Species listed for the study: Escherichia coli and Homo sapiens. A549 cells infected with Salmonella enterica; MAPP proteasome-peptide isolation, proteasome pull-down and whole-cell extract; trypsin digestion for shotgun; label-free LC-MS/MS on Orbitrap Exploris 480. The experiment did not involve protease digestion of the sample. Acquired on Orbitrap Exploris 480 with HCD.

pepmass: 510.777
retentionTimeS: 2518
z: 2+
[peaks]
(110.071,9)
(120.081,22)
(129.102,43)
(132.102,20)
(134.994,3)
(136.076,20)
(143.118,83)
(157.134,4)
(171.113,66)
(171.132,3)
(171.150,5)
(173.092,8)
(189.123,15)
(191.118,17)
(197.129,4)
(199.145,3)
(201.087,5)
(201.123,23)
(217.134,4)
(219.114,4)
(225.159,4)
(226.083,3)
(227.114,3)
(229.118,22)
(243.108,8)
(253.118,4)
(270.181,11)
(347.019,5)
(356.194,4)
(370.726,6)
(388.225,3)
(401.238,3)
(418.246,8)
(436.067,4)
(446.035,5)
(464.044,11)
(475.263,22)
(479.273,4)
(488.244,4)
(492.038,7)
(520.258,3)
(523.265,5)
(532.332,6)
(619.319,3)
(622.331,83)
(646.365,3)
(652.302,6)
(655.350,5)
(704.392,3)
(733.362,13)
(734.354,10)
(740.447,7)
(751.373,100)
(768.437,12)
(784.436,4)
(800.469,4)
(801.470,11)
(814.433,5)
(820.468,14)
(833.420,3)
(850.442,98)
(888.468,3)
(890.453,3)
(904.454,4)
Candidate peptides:
  AVVEFSRNV (99%)
Modified residues: none
Theoretical neutral mass: 1019.5400 Da
Intensity explained: 62%
Bonds covered: 4 of 8
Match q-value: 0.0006
Source protein: CTP synthase 1 (CTPS1, P17812)
Position in protein: 405-413
Measured neutral mass: 1019.539 Da
Order taken from the database: A1-V2, S6-V9
Ion assignments: Imm-F at 120.081, a2 at 143.118, b2 at 171.113, int VV-CO at 171.150, int VV at 199.145, int VE-CO at 201.123, int VE at 229.118, b3 at 270.181, y4 at 475.263, y5 at 622.331, y6-H2O at 733.362, y6-NH3 at 734.354, y6 at 751.373, y7-NH3 at 833.420, y7 at 850.442